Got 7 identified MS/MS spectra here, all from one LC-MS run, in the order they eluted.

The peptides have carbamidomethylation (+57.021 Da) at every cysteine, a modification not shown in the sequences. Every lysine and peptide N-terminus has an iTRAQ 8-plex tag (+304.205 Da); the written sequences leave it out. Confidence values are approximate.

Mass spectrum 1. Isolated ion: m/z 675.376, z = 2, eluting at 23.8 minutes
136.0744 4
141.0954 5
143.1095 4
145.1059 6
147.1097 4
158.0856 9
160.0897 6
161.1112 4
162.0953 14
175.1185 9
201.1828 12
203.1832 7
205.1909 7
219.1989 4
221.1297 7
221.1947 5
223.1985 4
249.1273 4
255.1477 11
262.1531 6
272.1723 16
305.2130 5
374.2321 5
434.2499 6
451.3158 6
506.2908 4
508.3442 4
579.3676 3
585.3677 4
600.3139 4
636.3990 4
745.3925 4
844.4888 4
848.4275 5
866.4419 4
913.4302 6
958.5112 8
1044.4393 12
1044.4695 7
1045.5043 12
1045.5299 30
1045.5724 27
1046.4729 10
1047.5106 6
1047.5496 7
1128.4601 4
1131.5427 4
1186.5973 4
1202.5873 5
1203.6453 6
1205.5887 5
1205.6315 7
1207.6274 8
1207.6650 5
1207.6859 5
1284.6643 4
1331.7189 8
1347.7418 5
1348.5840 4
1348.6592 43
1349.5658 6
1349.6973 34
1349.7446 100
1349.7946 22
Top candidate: SNVCTLVPR
ID confidence: 90%
Observed mass: 1348.737 Da
Interpreted peaks: y1 at 175.1185, y2 at 272.1723, y5 at 585.3677, y6 at 745.3925, y8 at 958.5112, b2 at 506.2908, b5 at 866.4419, y2-NH3 at 255.1477, b5-H2O at 848.4275, precursor at 1349.7446, whole tag at 305.2130

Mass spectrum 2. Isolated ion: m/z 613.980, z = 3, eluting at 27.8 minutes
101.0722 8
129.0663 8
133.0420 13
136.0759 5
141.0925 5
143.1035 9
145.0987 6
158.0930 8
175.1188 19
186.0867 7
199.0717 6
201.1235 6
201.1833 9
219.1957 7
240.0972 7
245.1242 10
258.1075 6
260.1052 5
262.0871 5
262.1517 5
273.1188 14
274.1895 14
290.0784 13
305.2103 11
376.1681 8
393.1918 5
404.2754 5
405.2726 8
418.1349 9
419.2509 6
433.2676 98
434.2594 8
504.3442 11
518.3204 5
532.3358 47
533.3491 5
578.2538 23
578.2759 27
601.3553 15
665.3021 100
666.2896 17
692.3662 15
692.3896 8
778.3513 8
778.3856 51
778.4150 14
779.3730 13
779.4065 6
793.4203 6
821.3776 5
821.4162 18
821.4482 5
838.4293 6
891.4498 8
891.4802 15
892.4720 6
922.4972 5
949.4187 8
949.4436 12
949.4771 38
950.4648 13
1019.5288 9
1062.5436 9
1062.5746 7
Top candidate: QVCEQLISGQMSR
ID confidence: 99%
Organism: Felis catus | Observed mass: 1838.918 Da
Interpreted peaks: y1 at 175.1188, y2 at 262.1517, y3 at 393.1918, y5 at 578.2759, y6 at 665.3021, y7 at 778.3856, y8 at 891.4802, y9 at 1019.5288, b1 at 433.2676, b2 at 532.3358, b3 at 692.3662, b4 at 821.4162, b5 at 949.4771, b6 at 1062.5436, y1-NH3 at 158.0930, y2-NH3 at 245.1242, y3-NH3 at 376.1681, a1 at 405.2726, a2 at 504.3442, a4 at 793.4203, GQ internal at 186.0867, IS internal at 201.1235, EQ-H2O internal at 240.0972, EQ internal at 258.1075, VC internal at 260.1052, CE-CO internal at 262.0871, SGQ internal at 273.1188, CE internal at 290.0784, Q immonium at 101.0722, C(cam) immonium at 133.0420, whole tag at 305.2103

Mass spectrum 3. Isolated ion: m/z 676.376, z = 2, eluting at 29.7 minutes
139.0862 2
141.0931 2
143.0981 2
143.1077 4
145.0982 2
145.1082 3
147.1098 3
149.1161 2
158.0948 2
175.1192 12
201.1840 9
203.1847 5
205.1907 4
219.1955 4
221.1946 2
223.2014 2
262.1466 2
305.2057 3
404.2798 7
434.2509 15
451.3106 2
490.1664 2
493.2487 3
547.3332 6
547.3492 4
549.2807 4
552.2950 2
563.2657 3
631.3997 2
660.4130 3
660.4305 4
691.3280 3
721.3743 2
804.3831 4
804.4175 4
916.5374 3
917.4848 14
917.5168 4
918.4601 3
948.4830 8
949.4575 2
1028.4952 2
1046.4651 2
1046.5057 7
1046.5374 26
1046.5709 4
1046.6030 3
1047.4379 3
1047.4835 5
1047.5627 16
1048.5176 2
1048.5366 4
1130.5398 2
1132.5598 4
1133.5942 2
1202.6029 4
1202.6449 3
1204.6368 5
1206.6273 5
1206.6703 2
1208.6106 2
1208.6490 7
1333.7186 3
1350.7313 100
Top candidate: VQVVEGNFR
ID confidence: 90%
Organism: Felis catus | Observed mass: 1350.737 Da
Interpreted peaks: y1 at 175.1192, y4 at 493.2487, y6 at 721.3743, y8 at 948.4830, b1 at 404.2798, b3 at 631.3997, b6 at 916.5374, y1-NH3 at 158.0948

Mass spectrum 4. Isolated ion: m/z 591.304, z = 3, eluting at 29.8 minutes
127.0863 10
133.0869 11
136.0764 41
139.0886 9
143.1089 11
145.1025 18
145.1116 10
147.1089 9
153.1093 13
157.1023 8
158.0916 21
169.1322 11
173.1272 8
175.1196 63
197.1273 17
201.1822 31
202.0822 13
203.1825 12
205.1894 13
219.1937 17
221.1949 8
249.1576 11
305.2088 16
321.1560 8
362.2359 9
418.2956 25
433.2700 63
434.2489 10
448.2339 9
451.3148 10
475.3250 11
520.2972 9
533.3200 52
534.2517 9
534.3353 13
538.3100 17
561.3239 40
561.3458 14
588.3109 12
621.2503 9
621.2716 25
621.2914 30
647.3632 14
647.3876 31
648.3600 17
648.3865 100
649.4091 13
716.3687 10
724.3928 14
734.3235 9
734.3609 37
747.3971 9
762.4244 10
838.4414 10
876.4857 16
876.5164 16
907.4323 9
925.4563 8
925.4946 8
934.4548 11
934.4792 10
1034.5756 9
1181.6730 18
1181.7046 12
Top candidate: QQYNSLLSNMNR
ID confidence: 99%
Organism: Felis catus | Observed mass: 1770.890 Da
Interpreted peaks: y1 at 175.1196, y4 at 534.2517, y5 at 621.2716, y6 at 734.3609, y8 at 934.4792, b1 at 433.2700, b2 at 561.3239, b3 at 724.3928, b4 at 838.4414, b5 at 925.4563, y1-NH3 at 158.0916, Y immonium at 136.0764

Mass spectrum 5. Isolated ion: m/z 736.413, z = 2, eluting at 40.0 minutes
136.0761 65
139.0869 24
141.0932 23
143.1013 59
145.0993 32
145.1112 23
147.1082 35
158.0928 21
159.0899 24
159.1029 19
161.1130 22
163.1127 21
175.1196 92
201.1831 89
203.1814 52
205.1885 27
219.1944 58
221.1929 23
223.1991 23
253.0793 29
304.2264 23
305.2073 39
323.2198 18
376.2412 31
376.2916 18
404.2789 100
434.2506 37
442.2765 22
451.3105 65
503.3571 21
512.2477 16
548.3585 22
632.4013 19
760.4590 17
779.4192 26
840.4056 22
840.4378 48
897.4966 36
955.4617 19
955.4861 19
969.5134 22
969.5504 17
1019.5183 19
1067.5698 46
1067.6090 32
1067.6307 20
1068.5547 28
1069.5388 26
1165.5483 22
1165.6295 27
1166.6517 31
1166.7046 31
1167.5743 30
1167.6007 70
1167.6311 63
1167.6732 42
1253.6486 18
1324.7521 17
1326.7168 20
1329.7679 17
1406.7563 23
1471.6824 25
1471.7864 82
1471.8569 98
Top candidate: VLDQVFYQR
ID confidence: 99%
Organism: Felis catus | Observed mass: 1470.811 Da
Interpreted peaks: y1 at 175.1196, y6 at 840.4378, y7 at 955.4617, y8 at 1068.5547, b1 at 404.2789, b3 at 632.4013, b4 at 760.4590, y1-NH3 at 158.0928, a1 at 376.2916, Y immonium at 136.0761

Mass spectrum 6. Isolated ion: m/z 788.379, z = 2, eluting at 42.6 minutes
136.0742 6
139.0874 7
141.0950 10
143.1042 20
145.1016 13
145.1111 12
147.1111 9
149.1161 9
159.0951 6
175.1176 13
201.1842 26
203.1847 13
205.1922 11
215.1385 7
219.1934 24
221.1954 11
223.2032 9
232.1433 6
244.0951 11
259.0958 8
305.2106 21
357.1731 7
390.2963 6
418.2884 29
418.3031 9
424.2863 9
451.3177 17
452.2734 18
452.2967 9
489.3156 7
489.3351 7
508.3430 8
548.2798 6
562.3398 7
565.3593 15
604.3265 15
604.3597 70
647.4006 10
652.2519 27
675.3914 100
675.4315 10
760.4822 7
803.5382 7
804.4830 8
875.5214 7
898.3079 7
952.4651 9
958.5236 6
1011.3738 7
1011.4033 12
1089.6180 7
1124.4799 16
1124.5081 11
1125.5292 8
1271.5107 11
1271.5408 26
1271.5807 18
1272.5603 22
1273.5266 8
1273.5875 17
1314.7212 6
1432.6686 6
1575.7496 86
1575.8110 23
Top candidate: FILMDCMEGR
ID confidence: 90%
Organism: Felis catus | Observed mass: 1574.743 Da
Interpreted peaks: y1 at 175.1176, y2 at 232.1433, y5 at 652.2519, y7 at 898.3079, y8 at 1011.4033, y9 at 1124.4799, b1 at 452.2734, b2 at 565.3593, a1 at 424.2863, precursor at 1575.7496, whole tag at 305.2106

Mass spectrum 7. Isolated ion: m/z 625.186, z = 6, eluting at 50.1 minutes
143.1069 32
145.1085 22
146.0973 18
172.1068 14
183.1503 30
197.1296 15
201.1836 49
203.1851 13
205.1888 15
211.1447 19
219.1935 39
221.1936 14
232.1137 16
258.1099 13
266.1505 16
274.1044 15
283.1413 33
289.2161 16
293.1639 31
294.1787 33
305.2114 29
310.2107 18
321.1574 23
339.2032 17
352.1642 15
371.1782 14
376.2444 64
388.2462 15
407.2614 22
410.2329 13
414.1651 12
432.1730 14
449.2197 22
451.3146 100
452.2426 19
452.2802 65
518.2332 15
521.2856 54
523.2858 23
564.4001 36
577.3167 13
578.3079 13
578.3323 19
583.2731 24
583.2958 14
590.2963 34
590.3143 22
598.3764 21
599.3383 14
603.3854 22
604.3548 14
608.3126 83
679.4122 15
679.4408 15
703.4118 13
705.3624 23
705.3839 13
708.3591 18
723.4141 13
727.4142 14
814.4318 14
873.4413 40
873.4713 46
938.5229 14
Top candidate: TDSPPAPIQAPPVILTLPGQSVNPLCVDIK
ID confidence: 90%
Organism: Felis catus | Observed mass: 3745.072 Da
Interpreted peaks: y1 at 451.3146, y2 at 564.4001, y3 at 679.4408, y5 at 938.5229, b2 at 521.2856, b3 at 608.3126, b4 at 705.3624, b6 at 873.4713, b3-H2O at 590.3143, PPA internal at 266.1505, PGQ internal at 283.1413, PPV internal at 294.1787, PVI internal at 310.2107, PIQ internal at 339.2032, PPVI internal at 407.2614, whole tag at 305.2114

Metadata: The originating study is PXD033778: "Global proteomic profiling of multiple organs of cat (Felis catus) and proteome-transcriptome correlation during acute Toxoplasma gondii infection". Species of origin: Felis catus. Experimental condition: time: 7 days post-infection. Cleaved with trypsin. Measured on TripleTOF 5600.